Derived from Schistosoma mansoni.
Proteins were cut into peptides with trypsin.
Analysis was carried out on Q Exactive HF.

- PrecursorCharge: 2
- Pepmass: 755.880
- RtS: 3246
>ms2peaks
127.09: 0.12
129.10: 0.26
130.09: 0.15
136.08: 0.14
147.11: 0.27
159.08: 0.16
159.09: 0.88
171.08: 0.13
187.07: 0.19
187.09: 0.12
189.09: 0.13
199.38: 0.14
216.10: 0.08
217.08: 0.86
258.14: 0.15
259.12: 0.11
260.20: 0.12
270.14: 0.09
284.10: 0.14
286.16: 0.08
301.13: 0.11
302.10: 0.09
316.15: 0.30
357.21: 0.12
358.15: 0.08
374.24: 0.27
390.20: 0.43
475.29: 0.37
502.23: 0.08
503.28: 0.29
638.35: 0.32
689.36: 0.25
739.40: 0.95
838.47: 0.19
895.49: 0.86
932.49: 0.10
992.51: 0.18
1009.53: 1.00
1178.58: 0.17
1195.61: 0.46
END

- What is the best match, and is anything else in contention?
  {"TDVWNGVTYTNLK": "99%"}

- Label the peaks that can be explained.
  129.10 y1-H2O, 130.09 y1-NH3, 136.08 immonium Y, 147.11 y1, 159.09 immonium W, 189.09 a2, 216.10 internal TN, 217.08 b2, 258.14 internal GVT, 260.20 y2, 286.16 internal VW, 301.13 internal WN, 316.15 b3, 357.21 y3-NH3, 358.15 internal WNG, 374.24 y3, 475.29 y4, 502.23 b4, 638.35 y5, 739.40 y6, 838.47 y7, 895.49 y8, 992.51 y9-NH3, 1009.53 y9, 1178.58 y10-NH3, 1195.61 y10
Further peaks fit a co-eluting peptide: DADEM[Oxidation]ELWINEK (2+), giving 187.07 b2, 302.10 b3, 390.20 y3, 503.28 y4, 689.36 y5